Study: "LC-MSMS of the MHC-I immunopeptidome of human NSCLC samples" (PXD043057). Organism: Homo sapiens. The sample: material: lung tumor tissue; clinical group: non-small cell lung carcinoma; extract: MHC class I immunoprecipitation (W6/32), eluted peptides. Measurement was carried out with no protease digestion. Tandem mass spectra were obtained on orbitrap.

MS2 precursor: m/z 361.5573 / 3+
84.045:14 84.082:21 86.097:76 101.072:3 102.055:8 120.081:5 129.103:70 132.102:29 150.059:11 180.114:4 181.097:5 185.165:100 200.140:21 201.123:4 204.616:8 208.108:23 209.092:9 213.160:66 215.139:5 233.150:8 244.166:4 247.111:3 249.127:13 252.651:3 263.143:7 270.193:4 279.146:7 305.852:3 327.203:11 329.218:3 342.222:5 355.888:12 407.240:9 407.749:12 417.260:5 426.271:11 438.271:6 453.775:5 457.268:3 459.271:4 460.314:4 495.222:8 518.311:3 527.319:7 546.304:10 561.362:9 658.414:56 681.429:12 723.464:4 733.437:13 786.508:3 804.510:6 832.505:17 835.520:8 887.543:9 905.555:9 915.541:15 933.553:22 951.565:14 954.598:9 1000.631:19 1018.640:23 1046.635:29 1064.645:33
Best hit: QPAKPTKVTL
Confidence: very strong, 99%
Modified residues: none; Calculated monoisotopic mass: 1081.6495 Da; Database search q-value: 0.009; Residues whose order the peaks leave open: P2-A3, K7-V8
Ions assigned: 84.05 [Q-NH3 immonium]; 84.08 [K-NH3 immonium]; 86.10 [L/I immonium]; 101.07 [a1]; 132.10 [y1]; 204.62 [b4-NH3^2]; 208.11 [b2-H2O]; 209.09 [b2-NH3]; 215.14 [y2-H2O]; 233.15 [y2]; 252.65 [b5-H2O^2]; 279.15 [b3-H2O]; 327.20 [internal KPT]; 329.22 [internal TKV]; 407.24 [b4-H2O]; 426.27 [internal PTKV]; 460.31 [y4]; 527.32 [internal PTKVT]; 561.36 [y5]; 658.41 [y6]; 733.44 [b7-H2O]; 786.51 [y7]; 832.51 [b8-H2O]; 933.55 [b9-H2O]; 951.57 [b9]; 954.60 [y9]